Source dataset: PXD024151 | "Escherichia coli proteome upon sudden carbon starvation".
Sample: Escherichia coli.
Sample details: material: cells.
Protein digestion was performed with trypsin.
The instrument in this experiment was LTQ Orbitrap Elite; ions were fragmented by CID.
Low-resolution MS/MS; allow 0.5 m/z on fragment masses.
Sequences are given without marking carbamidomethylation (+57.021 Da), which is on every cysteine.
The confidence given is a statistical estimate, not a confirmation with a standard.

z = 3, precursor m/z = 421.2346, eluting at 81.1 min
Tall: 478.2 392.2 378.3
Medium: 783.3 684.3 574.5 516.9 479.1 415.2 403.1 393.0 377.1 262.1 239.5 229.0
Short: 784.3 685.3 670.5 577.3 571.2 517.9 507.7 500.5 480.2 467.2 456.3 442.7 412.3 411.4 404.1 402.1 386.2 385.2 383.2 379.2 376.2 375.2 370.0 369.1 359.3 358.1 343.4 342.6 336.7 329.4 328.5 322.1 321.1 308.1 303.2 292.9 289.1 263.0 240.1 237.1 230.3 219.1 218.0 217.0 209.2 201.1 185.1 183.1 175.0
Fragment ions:
y1 +R 175.0
y2 +S 262.1
y3 +D 377.1
y4 +T 478.2
y4^2 239.5
y5 +V 577.3
y5^2 289.1
y7^2 +DI 403.1
y8^2 +K 467.2
y9^2 +V 516.9
y10^2 +D 574.5
b2 +LD 229.0
b5 +VKD 571.2
b6 +I 684.3
b7 +V 783.3
b7^2 392.2
b8^2 +T 442.7
a2 201.1
p-H2O^3 415.2
y4 M+1 479.1
b6 M+1 685.3
b7 M+1 784.3
Peptide matches: {"LDVKDIVTDSR isolated at M+1": "90%", "M[+15.9949]TEAELLGLIR": "5%"}
Another sequence also explains some of the peaks.
Elemental formula: C53H93N15O20
Calculated monoisotopic mass: 1259.6721 Da
Explained intensity: 67%
Cleavages seen: 10 of 10
Precursor neutral mass: 1260.682 Da (M+1 peak)
Order taken from the database: none